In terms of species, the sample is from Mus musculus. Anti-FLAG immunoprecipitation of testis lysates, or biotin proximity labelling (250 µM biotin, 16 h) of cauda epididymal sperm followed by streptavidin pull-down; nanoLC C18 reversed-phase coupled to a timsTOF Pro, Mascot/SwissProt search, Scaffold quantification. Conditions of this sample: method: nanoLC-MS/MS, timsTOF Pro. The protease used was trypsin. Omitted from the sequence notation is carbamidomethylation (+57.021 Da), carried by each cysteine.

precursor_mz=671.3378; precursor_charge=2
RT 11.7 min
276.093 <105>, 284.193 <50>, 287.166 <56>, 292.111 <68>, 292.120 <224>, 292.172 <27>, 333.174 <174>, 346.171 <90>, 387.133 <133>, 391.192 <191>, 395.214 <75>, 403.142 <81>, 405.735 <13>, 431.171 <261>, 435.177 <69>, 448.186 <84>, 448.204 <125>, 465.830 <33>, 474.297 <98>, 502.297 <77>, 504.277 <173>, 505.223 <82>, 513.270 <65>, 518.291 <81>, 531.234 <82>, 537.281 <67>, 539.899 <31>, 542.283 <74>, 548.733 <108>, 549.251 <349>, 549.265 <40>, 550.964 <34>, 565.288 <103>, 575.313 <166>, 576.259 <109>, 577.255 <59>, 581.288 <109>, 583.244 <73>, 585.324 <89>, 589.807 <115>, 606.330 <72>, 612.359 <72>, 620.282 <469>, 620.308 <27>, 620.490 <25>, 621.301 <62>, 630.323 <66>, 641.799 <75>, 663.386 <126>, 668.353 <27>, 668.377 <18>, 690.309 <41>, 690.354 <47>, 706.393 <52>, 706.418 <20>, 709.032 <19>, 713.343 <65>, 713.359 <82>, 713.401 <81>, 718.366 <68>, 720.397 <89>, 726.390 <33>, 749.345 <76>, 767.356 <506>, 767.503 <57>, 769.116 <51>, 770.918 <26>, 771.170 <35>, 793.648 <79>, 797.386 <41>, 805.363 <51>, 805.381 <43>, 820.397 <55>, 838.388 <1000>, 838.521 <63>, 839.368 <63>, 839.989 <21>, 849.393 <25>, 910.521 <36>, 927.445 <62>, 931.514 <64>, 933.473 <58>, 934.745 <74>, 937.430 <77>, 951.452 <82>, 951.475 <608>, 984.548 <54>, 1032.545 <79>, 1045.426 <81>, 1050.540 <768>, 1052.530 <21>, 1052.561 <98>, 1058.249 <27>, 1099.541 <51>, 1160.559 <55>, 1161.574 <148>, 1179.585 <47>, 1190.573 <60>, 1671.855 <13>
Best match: YQVLAFATDADK (0.99)
Modified residues: none; Elemental formula: C61H92N14O20; Precursor mass error: -0.1 ppm; Bonds covered: 9 of 11; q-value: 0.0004; Residues the ladder does not order: A10-K12
Fragment ions:
* 284.193 = internal-VLA
* 333.174 = y3
* 391.192 = b3
* 403.142 = internal-TDAD
* 431.171 = y4-NH3
* 448.204 = y4
* 504.277 = b4
* 531.234 = y5-H2O
* 549.251 = y5
* 575.313 = b5
* 581.288 = y11-NH3^2
* 589.807 = y11^2
* 620.282 = y6
* 749.345 = y7-H2O
* 767.356 = y7
* 820.397 = y8-H2O
* 838.388 = y8
* 933.473 = y9-H2O
* 951.475 = y9
* 1032.545 = y10-H2O
* 1050.540 = y10
* 1161.574 = y11-NH3